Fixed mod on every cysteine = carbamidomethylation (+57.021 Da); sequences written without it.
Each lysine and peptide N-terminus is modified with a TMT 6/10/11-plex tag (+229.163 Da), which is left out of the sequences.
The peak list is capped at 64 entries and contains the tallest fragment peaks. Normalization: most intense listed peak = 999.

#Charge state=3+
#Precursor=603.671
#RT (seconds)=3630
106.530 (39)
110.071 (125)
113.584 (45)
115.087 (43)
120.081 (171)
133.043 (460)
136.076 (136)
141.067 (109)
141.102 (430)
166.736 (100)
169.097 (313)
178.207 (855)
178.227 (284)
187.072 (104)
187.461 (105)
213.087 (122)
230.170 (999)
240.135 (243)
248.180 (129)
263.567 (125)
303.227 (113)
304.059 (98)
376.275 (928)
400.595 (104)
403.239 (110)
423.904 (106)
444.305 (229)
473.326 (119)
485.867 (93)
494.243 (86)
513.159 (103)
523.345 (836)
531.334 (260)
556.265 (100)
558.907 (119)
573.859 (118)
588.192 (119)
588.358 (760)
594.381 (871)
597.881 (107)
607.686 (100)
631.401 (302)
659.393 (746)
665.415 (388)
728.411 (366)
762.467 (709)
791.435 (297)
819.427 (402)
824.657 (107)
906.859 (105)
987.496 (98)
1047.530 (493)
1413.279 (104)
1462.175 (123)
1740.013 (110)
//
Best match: TLSGACLDPAAFK
Conf.: 0.99
Close rivals: none
Modifications: only the fixed ones | Theoretical neutral mass: 1807.9908 Da | Backbone bonds with an ion: 10 of 12 | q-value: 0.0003 | Source protein: Electron transfer flavoprotein-ubiquinone oxidoreductase, mitochondrial (Etfdh, Q921G7) | Protein positions: 112-124 | Measured neutral mass: 1807.991 Da | Stretches of unproven order: T1-L2, L7-D8
Peak assignments:
120.081 immonium F
133.043 immonium C(cam)
141.102 int PA-CO
169.097 int PA
213.087 int DP
230.170 cleaved tag
240.135 int PAA
303.227 a1+
376.275 y1+
444.305 b2+
523.345 y2+
531.334 b3+
588.358 b4+
594.381 y3+
631.401 a5+
659.393 b5+
665.415 y4+
762.467 y5+
819.427 b6+
1047.530 b8+

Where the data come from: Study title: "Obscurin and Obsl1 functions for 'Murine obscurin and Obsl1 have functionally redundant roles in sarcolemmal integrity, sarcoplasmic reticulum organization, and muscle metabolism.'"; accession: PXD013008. Sample from Mus musculus. Conditions of this sample: run type: fraction series; material: tibialis anterior muscle. Protease used: trypsin. Spectra were recorded on LTQ Orbitrap Elite using HCD fragmentation.